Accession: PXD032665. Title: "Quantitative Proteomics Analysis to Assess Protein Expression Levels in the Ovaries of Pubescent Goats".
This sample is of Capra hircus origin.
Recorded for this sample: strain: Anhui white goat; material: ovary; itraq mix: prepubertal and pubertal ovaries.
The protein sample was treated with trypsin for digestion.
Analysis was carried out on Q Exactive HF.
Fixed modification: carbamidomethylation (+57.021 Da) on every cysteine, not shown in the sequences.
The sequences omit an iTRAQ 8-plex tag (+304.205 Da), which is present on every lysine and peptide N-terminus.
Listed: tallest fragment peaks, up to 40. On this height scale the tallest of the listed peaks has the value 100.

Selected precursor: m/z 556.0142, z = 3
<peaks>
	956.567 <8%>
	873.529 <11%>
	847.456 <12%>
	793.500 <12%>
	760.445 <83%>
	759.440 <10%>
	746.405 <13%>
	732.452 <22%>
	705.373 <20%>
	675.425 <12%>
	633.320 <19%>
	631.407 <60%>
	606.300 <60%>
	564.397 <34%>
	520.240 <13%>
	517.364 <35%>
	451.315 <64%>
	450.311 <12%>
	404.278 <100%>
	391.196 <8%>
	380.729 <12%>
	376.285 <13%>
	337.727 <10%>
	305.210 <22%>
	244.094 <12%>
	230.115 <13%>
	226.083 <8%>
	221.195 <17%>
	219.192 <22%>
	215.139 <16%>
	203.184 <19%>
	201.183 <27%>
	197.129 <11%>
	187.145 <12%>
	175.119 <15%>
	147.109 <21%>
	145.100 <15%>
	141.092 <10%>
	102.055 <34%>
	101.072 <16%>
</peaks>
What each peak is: 451.315 y1+ +K | 564.397 y2+ +L | 793.500 y4+ +TQ | 404.278 b1+ +V | 517.364 b2+ +L | 631.407 b3+ +N | 760.445 b4+ +E | 873.529 b5+ +L | 675.425 y3-NH3+ | 956.567 b6-H2O+ | 376.285 a1+ | 732.452 a4+ | 197.129 int. LT-H2O | 215.139 int. LT | 101.072 Imm-Q | 102.055 Imm-E | 305.210 cleaved tag
First choice: VLNELTQLK
P(correct): 0.99
Could also be: -
Molecular formula: C61[13C]14H132N18[15N]2O21 | Monoisotopic mass: 1665.0286 Da | Share of listed intensity explained: 59%